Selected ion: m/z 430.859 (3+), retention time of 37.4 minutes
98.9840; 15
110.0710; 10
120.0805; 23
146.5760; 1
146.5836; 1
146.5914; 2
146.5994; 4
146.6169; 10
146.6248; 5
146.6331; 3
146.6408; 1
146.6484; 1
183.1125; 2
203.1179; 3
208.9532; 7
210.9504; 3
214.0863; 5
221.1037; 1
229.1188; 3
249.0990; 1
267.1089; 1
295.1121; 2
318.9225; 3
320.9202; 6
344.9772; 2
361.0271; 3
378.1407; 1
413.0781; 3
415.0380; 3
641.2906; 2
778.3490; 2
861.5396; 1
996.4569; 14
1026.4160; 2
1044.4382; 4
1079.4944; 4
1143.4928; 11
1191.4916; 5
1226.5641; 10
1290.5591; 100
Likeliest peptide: FM[Oxidation]AFHQEHEV, confident
Modifications: oxidation on M2; Theoretical neutral mass: 1289.5499 Da; Explained intensity: 61%; Cleavages seen: 4 of 9
Assigned peaks:
- imm. H, 110.0710
- imm. F, 120.0805
- y2-H2O, 229.1188
- b2, 295.1121
- y5, 641.2906
- y8, 996.4569
- b8, 1044.4382
- y9-CH4SO, 1079.4944
- y9, 1143.4928
- p, 1290.5591

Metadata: Sample origin: Homo sapiens. Sample details: run type: fraction series; strain: SK-N-MC expressing HLA-A*02:01; material: cells; health: Ewing sarcoma; treatment: untreated; extract: HLA class I peptides (bb7.2 immunoprecipitation); fraction: 9. Note that the peptides were measured with no protease digestion. These spectra were measured on Orbitrap Fusion.